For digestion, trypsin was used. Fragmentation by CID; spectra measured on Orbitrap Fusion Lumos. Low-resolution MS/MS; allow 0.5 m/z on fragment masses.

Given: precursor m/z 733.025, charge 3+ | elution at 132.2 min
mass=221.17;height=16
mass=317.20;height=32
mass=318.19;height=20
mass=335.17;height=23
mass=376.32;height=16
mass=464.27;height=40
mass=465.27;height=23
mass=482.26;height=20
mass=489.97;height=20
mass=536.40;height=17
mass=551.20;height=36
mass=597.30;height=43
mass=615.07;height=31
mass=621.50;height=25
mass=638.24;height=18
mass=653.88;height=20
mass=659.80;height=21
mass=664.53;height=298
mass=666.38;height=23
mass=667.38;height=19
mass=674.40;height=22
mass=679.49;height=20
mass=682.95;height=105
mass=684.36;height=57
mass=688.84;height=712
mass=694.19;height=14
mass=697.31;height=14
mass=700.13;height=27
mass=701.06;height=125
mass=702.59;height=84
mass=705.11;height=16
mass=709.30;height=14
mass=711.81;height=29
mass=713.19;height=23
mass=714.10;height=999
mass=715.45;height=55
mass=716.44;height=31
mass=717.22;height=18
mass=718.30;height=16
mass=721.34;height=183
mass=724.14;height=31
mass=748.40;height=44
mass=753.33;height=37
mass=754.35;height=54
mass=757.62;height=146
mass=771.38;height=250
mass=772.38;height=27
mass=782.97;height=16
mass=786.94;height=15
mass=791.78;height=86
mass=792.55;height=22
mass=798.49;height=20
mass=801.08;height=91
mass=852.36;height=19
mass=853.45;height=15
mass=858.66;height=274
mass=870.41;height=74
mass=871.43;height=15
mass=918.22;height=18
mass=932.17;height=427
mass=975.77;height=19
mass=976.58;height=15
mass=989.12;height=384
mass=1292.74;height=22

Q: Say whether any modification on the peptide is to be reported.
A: Yep: a TMT 6/10/11-plex tag on the N-terminus.

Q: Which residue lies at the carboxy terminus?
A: Aspartate [D].

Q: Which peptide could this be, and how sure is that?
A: [TMT6plex]-GILGYTEHQVVSSDFNSD
Confidence: 99%

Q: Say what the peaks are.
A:
y3-H2O 317.20
y3 335.17
y4-H2O 464.27
y5 597.30
b9 2+ 615.07
b10 2+ 664.53
y6-H2O 666.38
y6 684.36
b11 2+ 714.10
b5-H2O 715.45
b5-H2O isotope 716.44
y7-H2O 753.33
y7-NH3 754.35
b12 2+ 757.62
y7 771.38
y7 isotope 772.38
b13 2+ 801.08
b14 2+ 858.66
y8 870.41
y8 isotope 871.43
b15 2+ 932.17
b16 2+ 989.12

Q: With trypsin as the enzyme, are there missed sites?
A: Missed cleavages: none.

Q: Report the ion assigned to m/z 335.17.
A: Ion: y3. m/z: 335.17. Corresponds to the last 3 residues (NSD), charge 1+.